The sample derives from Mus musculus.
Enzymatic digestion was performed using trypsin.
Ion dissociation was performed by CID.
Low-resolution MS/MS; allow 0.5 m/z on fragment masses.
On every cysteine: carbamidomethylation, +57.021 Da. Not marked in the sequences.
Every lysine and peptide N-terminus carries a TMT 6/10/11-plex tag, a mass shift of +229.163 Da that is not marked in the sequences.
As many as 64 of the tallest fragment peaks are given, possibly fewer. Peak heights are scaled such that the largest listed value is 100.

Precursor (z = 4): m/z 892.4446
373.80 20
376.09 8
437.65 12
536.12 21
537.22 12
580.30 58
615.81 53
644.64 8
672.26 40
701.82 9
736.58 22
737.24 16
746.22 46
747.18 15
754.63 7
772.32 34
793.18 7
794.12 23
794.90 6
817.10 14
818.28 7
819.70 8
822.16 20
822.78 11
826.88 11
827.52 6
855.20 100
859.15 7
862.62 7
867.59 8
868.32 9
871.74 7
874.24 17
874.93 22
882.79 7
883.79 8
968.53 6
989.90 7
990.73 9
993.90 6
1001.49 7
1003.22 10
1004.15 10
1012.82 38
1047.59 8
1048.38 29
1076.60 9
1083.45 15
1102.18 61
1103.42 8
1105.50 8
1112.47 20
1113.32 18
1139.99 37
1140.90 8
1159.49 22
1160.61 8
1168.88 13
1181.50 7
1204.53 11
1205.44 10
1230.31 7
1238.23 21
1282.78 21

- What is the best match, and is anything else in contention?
  TQDQDENVALEACEFWLTLAEQPICK
Confidence: 0.99
Close rivals: none

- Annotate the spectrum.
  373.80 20 y4^2
376.09 8 y1
437.65 12 y5^2
536.12 21 y2
537.22 12 ?
580.30 58 b8^2
615.81 53 b9^2
644.64 8 y9^2
672.26 40 b10^2
701.82 9 ?
736.58 22 ?
737.24 16 ?
746.22 46 y4
747.18 15 y4+i
754.63 7 ?
772.32 34 b12^2
793.18 7 ?
794.12 23 ?
794.90 6 ?
817.10 14 b5
818.28 7 b5+i
819.70 8 ?
822.16 20 ?
822.78 11 ?
826.88 11 ?
827.52 6 ?
855.20 100 ?
859.15 7 ?
862.62 7 ?
867.59 8 ?
868.32 9 ?
871.74 7 ?
874.24 17 y5
874.93 22 ?
882.79 7 ?
883.79 8 ?
968.53 6 ?
989.90 7 ?
990.73 9 b15^2
993.90 6 ?
1001.49 7 ?
1003.22 10 ?
1004.15 10 ?
1012.82 38 y14^2
1047.59 8 ?
1048.38 29 y15^2
1076.60 9 ?
1083.45 15 b16^2
1102.18 61 ?
1103.42 8 ?
1105.50 8 ?
1112.47 20 y16^2
1113.32 18 ?
1139.99 37 b17^2
1140.90 8 ?
1159.49 22 b8
1160.61 8 b8+i
1168.88 13 y17^2
1181.50 7 b18-H2O^2
1204.53 11 y18^2
1205.44 10 ?
1230.31 7 b9
1238.23 21 b19-H2O^2
1282.78 21 b20^2

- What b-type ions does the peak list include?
  b5, b8, b9, b10, b12, b15, b16, b17 and b20.

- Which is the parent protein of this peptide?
  Transportin-1 (Tnpo1, Q8BFY9), residues 273 to 298.

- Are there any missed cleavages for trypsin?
  No, none.

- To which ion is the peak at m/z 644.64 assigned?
  The ion y9^2 accounts for m/z 644.64: the last 9 residues (TLAEQPICK), charge 2+.